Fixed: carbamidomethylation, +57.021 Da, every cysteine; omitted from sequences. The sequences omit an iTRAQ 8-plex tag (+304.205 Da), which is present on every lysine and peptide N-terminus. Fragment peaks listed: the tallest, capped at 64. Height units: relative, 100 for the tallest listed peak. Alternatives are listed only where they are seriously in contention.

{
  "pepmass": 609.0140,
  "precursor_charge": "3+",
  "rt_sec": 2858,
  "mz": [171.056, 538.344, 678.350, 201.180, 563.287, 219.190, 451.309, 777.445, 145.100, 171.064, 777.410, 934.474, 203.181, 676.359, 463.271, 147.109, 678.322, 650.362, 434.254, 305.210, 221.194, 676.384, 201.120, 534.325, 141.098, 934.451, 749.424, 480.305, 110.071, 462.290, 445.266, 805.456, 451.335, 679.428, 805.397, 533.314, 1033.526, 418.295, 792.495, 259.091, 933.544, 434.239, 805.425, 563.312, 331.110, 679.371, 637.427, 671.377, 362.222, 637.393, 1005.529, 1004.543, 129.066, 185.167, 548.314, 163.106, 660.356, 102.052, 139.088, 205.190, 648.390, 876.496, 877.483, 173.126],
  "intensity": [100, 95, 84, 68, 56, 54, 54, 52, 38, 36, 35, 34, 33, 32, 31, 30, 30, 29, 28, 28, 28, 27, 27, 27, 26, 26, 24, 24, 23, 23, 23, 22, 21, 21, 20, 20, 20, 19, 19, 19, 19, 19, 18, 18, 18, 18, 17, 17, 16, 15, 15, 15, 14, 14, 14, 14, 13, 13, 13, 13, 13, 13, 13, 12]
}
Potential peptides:
1. EELEEVIKDI, probability 0.90
Molecular formula: C67[13C]14H137N17[15N]2O27; Explained intensity: 14%; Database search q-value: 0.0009; Species: Mus musculus; Precursor neutral mass: 1824.020 Da; Order not shown by the fragments: K8-I10
Peak assignments: 679.428 = y3, 434.254 = b1, 563.287 = b2, 676.384 = b3, 805.425 = b4, 934.474 = b5, 1033.526 = b6, 648.390 = a3, 305.210 = whole tag

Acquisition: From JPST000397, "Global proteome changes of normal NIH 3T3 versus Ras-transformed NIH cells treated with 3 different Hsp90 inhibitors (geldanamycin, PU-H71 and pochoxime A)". The sample material stems from Mus musculus. The sample: material: cultured fibroblast cells; time: 24 h treatment; medium: DMEM with 10% fetal bovine serum; mixed in run: normal NIH-3T3 and Ras-transformed NIH-3T3 cells treated with vehicle (DMSO), geldanamycin, PU-H71 or pochoxime A. enzyme=trypsin. Instrument = TripleTOF 5600.